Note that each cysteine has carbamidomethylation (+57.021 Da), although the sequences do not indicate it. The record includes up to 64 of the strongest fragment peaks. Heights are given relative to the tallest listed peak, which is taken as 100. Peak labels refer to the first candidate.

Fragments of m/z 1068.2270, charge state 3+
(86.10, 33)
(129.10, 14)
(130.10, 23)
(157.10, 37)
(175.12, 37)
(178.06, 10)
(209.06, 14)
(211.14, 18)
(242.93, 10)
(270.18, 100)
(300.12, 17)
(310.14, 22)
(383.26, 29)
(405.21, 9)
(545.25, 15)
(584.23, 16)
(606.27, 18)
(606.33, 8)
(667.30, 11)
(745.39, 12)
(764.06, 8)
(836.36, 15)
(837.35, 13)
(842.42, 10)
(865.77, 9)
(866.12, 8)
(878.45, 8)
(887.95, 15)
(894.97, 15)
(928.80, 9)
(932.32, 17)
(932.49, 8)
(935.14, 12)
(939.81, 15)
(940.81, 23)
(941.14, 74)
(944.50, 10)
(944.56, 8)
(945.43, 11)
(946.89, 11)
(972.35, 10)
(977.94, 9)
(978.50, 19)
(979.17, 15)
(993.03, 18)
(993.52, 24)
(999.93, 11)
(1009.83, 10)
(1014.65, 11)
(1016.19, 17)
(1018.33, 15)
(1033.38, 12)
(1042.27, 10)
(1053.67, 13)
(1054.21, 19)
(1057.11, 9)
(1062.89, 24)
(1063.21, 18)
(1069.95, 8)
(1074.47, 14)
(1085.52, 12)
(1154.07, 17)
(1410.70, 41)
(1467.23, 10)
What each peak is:
175.12 y1
745.39 y12^2
887.95 y15^2
944.50 y16^2
993.03 y17^2
1410.70 y24^2
1467.23 y25^2
978.50 y25^3
1016.19 y26^3
157.10 b1
270.18 b2
383.26 b3
129.10 a1
86.10 imm. L/I
993.52 y17^2 iso1
Top hit: (carb)-ILLPETWQGHPLGLDYDQERPQIATLR 40%
Neutral mass: 3201.659 Da

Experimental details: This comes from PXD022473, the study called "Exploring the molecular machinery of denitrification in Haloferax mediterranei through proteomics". The material is from Haloferax mediterranei ATCC 33500. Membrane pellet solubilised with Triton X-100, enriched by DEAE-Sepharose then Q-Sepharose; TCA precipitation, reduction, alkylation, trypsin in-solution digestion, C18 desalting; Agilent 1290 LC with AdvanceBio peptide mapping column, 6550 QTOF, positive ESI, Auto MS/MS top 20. Sample conditions: strain: R-4 (ATCC 33500); material: membrane fraction (detergent micelles); genotype: wild type; treatment: anaerobic with 50 mM nitrate (denitrifying); time: 6 days anaerobic incubation; medium: 20% salt water with 0.5% yeast extract; extract: Triton X-100 solubilised membrane proteins; method: reversed-phase peptide LC, positive ESI QTOF, Auto MS/MS. Enzymatic digestion was performed using trypsin. The method of fragmentation was CID.